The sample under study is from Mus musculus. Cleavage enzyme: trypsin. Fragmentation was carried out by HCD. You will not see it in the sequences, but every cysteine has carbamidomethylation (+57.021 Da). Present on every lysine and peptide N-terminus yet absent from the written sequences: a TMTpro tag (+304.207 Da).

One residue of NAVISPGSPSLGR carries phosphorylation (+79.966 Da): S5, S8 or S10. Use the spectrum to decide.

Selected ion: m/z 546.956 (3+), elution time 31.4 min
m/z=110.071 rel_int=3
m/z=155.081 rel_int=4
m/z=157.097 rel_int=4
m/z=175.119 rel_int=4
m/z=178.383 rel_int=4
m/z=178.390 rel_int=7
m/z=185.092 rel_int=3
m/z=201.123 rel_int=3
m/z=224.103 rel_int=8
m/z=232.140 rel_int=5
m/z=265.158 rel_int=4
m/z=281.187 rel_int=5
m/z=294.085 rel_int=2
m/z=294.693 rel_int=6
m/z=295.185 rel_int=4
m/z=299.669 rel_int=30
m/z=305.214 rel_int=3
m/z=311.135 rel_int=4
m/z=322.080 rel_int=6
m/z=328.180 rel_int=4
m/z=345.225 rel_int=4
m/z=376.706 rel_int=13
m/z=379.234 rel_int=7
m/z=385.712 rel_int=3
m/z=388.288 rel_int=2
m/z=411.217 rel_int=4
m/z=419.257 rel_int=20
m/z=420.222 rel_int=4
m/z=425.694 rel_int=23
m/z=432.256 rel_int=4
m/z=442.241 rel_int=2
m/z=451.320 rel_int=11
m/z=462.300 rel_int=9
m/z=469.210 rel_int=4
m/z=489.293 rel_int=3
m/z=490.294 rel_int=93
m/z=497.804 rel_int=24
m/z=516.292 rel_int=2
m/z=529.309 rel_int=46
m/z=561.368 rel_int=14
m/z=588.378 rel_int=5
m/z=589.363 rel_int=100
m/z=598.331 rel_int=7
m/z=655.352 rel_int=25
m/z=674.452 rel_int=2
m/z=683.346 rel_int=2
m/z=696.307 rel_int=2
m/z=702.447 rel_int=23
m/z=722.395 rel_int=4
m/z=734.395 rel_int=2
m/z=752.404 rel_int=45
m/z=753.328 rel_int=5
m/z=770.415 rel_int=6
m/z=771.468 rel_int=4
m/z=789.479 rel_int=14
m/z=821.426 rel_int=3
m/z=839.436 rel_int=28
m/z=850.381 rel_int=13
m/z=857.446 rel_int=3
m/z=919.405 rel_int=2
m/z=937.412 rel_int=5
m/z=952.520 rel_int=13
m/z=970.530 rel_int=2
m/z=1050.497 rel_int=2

For y5 2+ at 265.158, y4 at 432.256 and y5 at 529.309, S8 gives a match and placement on S10 gives none. On the basis of y8 2+ at 425.694, b5 at 789.479 and y8 at 850.381, the site that fits is S8, not S5. NAVISPGS[Phospho]PSLGR, modified at S8.

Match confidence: 0.99
Labelled peaks:
* 155.081 = int. PG
* 157.097 = int. SP-CO
* 175.119 = y1
* 185.092 = int. SP
* 201.123 = int. IS
* 232.140 = y2
* 265.158 = y5 2+
* 299.669 = y6-H3PO4 2+
* 305.214 = cleaved tag
* 322.080 = int. PGS[Phospho]
* 328.180 = y7-H3PO4 2+
* 345.225 = y3
* 376.706 = y8-H3PO4 2+
* 419.257 = b1
* 420.222 = y9-H3PO4 2+
* 425.694 = y8 2+
* 432.256 = y4
* 462.300 = a2
* 469.210 = y9 2+
* 490.294 = b2
* 529.309 = y5
* 561.368 = a3
* 589.363 = b3
* 598.331 = y6-H3PO4
* 655.352 = y7-H3PO4
* 674.452 = a4
* 696.307 = y6
* 702.447 = b4
* 752.404 = y8-H3PO4
* 753.328 = y7
* 771.468 = b5-H2O
* 789.479 = b5
* 839.436 = y9-H3PO4
* 850.381 = y8
* 919.405 = y9-H2O
* 937.412 = y9
* 952.520 = y10-H3PO4
* 1050.497 = y10